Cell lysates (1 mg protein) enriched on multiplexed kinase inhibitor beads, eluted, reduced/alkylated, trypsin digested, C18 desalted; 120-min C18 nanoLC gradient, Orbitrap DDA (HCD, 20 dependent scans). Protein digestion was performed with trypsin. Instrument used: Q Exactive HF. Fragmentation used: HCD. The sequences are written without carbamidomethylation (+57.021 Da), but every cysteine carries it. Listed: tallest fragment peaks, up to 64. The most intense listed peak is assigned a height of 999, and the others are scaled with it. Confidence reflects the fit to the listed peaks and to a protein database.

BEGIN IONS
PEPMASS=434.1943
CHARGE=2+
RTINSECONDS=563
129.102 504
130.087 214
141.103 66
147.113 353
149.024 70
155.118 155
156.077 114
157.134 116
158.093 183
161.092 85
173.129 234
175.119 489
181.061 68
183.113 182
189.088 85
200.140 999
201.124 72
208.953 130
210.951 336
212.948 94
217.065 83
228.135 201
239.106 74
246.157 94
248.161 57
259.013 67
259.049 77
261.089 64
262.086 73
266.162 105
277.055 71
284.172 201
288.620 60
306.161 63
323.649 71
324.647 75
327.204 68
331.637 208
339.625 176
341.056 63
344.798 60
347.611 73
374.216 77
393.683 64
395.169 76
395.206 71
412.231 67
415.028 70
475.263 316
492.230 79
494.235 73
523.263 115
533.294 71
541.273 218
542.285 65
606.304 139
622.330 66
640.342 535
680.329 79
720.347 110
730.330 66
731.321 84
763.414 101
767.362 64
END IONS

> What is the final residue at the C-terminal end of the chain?
That is arginine (R).

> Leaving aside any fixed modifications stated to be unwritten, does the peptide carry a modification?
Yes. On the peptide: oxidation on M1.

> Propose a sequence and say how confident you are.
M(ox)NMTQAR
Chance of being right: 0.99

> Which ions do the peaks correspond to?
mz,ion
158.093,y1-NH3
175.119,y1
246.157,y2
262.086,b2
374.216,y3
475.263,y4
606.304,y5
720.347,y6
Further peaks fit a co-eluting peptide: NLVEQHK (2+, m/z 434.24): y1 147.113, b2 228.135, y2 284.172, b3 327.204, y3 412.231, y4 541.273, y5 640.342